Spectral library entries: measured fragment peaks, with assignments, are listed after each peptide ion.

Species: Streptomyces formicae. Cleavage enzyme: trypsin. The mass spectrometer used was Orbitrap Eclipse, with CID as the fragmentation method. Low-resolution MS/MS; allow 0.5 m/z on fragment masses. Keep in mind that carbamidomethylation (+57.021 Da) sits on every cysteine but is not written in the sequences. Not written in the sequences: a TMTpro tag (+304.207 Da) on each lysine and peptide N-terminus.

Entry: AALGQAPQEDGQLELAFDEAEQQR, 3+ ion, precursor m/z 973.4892
431.21, 13 (y3)
560.31, 21 (b3 or y4)
745.51, 40 (b5)
779.93, 15 (y13-H2O 2+)
792.35, 25 (b13 2+)
792.82, 16
815.45, 16
816.48, 100 (b6)
817.36, 14
826.35, 16
851.33, 16
852.34, 64
856.89, 22 (b14 2+)
858.45, 14
863.34, 25
864.44, 14
872.26, 13
874.97, 13 (y15 2+)
875.36, 24 (y7)
899.90, 24
913.43, 21 (b7 or b15 2+)
929.41, 26
933.02, 16
938.13, 15
938.61, 22
948.80, 13 (b16 2+)
955.48, 73
956.21, 40
956.71, 16
1022.42, 50 (y8)
1023.39, 23 (y8 isotope)
1051.95, 34
1052.42, 43 (y18 2+)
1083.49, 14
1087.91, 20 (y19 2+)
1093.54, 36 (y9)
1170.64, 21 (b9)
1206.54, 33 (y10)
1335.55, 24 (y11)
1543.74, 22
Match probability: 99%

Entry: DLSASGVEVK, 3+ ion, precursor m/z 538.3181
409.23, 9 (b6-H2O 2+ or y5-H2O 2+)
418.23, 16 (y5 2+ or b6 2+)
427.34, 46
427.83, 12
451.35, 99 (y1)
452.32, 14 (y1 isotope)
464.79, 12
467.76, 93 (b7 2+)
468.28, 20
469.80, 18
489.30, 36
490.25, 13
494.29, 18
500.59, 12
511.65, 11
520.30, 32
521.23, 10
523.13, 17
523.57, 10
526.28, 28
527.40, 28
529.49, 21
532.45, 33
550.38, 47 (y2)
560.35, 12
562.93, 26
581.38, 11
581.84, 100 (b9 2+)
582.36, 26
675.44, 17
679.48, 34 (y3)
685.41, 14
691.46, 14 (b4)
726.90, 11
729.38, 22
729.91, 11
732.32, 20
752.31, 10
835.44, 14 (b6 or y5)
1124.59, 9
Match probability: 99%

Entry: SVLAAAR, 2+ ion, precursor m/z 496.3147
175.12, 19 (y1)
230.14, 7
321.17, 12
338.22, 13
373.68, 16
392.19, 8 (b1)
442.27, 38
447.14, 8
451.31, 76
460.65, 9
461.35, 12
469.48, 7
470.24, 58
476.46, 9
478.26, 16
484.45, 11
487.28, 100 (precursor-H2O 2+)
487.68, 15
490.52, 15
541.26, 30
550.40, 42
604.46, 15 (b3)
671.43, 10
675.21, 9
675.57, 13 (b4)
720.51, 10
746.50, 32 (b5)
750.40, 14
762.47, 13
807.41, 7
817.50, 46 (b6)
818.42, 10 (b6 isotope)
830.45, 17
831.40, 75
832.39, 21
833.46, 36
834.46, 79
835.52, 81
836.51, 77
837.53, 42
Match probability: 98%

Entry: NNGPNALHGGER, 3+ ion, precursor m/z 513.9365
278.12, 23 (y5 2+)
367.78, 22
370.15, 10 (y7 2+)
392.20, 15
392.85, 18
400.20, 14 (y4-H2O)
401.15, 17 (y4-NH3 or b5 2+)
418.13, 44 (y4)
419.10, 13 (y4 isotope)
428.15, 10
436.70, 68 (b6 2+)
437.24, 19
440.20, 37
440.73, 11
461.23, 13
475.68, 17 (y9 2+)
476.23, 10
478.27, 14
492.28, 25
492.68, 14
495.89, 64
502.60, 22
504.72, 40 (y10 2+)
505.25, 24 (a2)
508.26, 100 (precursor-H2O 3+)
531.84, 15
555.24, 73 (y5)
556.28, 15 (y5 isotope)
561.76, 20 (b8 2+ or y11 2+)
562.29, 12
570.32, 22
590.30, 28 (b3 or b9 2+)
668.35, 28 (y6)
683.29, 26 (b11 2+)
683.88, 15
690.54, 14
691.84, 15
692.41, 12
872.43, 14 (b6)
985.50, 15 (b7)
Match probability: 99%